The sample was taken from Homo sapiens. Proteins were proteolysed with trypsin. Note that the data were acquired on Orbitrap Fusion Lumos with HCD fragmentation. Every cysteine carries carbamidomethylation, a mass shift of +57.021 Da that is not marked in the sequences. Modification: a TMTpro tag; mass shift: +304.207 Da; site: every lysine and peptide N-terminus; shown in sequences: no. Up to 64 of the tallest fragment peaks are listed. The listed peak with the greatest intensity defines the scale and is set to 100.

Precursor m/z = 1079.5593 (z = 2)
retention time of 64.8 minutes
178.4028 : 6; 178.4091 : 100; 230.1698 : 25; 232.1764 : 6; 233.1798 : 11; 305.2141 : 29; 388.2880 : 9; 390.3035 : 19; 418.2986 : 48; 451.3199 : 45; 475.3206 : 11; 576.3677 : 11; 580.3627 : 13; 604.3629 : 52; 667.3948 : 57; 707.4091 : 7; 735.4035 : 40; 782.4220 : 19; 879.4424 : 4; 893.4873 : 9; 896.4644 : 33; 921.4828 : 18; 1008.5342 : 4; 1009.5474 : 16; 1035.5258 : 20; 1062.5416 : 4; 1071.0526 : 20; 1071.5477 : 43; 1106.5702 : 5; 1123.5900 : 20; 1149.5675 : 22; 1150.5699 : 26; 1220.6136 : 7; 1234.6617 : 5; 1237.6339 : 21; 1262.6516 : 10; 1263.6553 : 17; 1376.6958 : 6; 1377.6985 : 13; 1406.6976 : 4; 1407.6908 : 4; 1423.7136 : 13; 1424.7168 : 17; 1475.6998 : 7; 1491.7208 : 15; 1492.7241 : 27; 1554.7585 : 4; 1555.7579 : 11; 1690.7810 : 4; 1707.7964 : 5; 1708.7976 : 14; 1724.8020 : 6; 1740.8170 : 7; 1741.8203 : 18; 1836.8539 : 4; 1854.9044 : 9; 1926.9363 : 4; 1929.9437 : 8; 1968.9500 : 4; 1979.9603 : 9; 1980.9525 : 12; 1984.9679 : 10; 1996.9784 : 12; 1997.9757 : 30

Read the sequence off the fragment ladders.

Neutral precursor mass: 2157.104 Da, from m/z 1079.5593 at charge 2+.

From the C-terminus, the y series, with water plus one proton (19.018) as its origin:
y1 451.3199: +432.3021 = K(+304.21)
y2 580.3627: +129.0428 = E
y3 667.3948: +87.0321 = S
y4 782.4220: +115.0272 = D
y5 896.4644: +114.0424 = N
y6 1009.5474: +113.0830 = L/I
y7 1123.5900: +114.0426 = N
y8 1237.6339: +114.0439 = N
y9 1423.7136: +186.0797 = W
y10 1554.7585: +131.0449 = M
y12 1740.8170: +186.0585 = a gap consistent with A + D, or E + G
Intact peptide (MH+) less the final y ion: 417.29 = L/I with the terminal +304.21

The b ladder begins at 1.007 (a proton) and is read from the N-terminus:
b1 418.2986: +417.2913 = L/I with the terminal +304.21
b2 475.3206: +57.0220 = G
b3 604.3629: +129.0423 = E
b4 735.4035: +131.0406 = M
b5 921.4828: +186.0793 = W
b6 1035.5258: +114.0430 = N
b7 1149.5675: +114.0417 = N
b8 1262.6516: +113.0841 = L/I
b9 1376.6958: +114.0442 = N
b10 1491.7208: +115.0250 = D
b12 1707.7964: +216.0756 = a gap consistent with D + T, or E + S
Subtracting water and the last b ion from MH+: 432.30 = K(+304.21)

Match: LGEMWNNLNDSEK, calculated mass 2157.102 Da. Caveat: nothing in these steps tells L from I.

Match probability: 0.99
Fragment ions: tag ion at 305.2141, a1 at 390.3035, b1 at 418.2986, y1 at 451.3199, b2 at 475.3206, a3 at 576.3677, y2 at 580.3627, b3 at 604.3629, y3 at 667.3948, a4 at 707.4091, b4 at 735.4035, y4 at 782.4220, y5-NH3 at 879.4424, a5 at 893.4873, y5 at 896.4644, b5 at 921.4828, y6 at 1009.5474, b6 at 1035.5258, p-NH3++ at 1071.0526, p-NH3++ isotope at 1071.5477, y7-NH3 at 1106.5702, y7 at 1123.5900, b7 at 1149.5675, b7 isotope at 1150.5699, y8-NH3 at 1220.6136, a8 at 1234.6617, y8 at 1237.6339, b8 at 1262.6516, b9 at 1376.6958, y9-NH3 at 1406.6976, y9-NH3 isotope at 1407.6908, y9 at 1423.7136, y9 isotope at 1424.7168, b10 at 1491.7208, y10 at 1554.7585, b12-NH3 at 1690.7810, b12 at 1707.7964, y12 at 1740.8170